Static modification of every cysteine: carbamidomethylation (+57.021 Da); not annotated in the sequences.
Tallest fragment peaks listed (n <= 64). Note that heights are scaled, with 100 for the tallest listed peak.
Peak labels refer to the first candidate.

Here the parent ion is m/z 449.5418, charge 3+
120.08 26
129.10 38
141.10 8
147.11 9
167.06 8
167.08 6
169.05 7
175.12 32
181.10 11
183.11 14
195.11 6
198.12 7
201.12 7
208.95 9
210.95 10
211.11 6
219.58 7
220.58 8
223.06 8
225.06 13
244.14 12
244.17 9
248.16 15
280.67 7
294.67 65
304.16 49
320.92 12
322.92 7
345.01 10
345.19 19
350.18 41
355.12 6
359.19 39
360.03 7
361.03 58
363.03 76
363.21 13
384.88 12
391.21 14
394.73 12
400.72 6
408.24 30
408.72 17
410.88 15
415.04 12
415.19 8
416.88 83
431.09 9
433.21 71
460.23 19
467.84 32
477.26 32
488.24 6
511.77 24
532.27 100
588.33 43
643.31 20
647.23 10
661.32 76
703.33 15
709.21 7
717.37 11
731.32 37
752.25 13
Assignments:
175.12	y1 +R
304.16	y2 +E
433.21	y3 +E
532.27	y4 +V
661.32	y5 +E
244.14	b2 +RS
391.21	b3 +F
415.19	y3-H2O
643.31	y5-H2O
460.23	b4-H3PO4
588.33	b5-H3PO4
294.67	b5-H3PO4++
717.37	b6-H3PO4
359.19	b6-H3PO4++
408.72	b7-H3PO4++
363.21	a3
416.88	parent-H3PO4+++
120.08	Imm-F
Likeliest peptide: RSFS(+79.97)KEVEER [98%]
PTMs: phosphorylation on S4 | Formula: C53H88N17O22P | Explained intensity: 49% | Measured neutral mass: 1345.604 Da | Order not fixed by the main ion series: R1-S2, S4-K5

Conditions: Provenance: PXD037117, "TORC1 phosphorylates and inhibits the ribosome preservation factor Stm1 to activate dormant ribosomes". The study's record names Saccharomyces cerevisiae and Homo sapiens. Conditions of this sample: extract: phosphopeptides (Fe(III)-IMAC enrichment). Acquired on Orbitrap Fusion Lumos.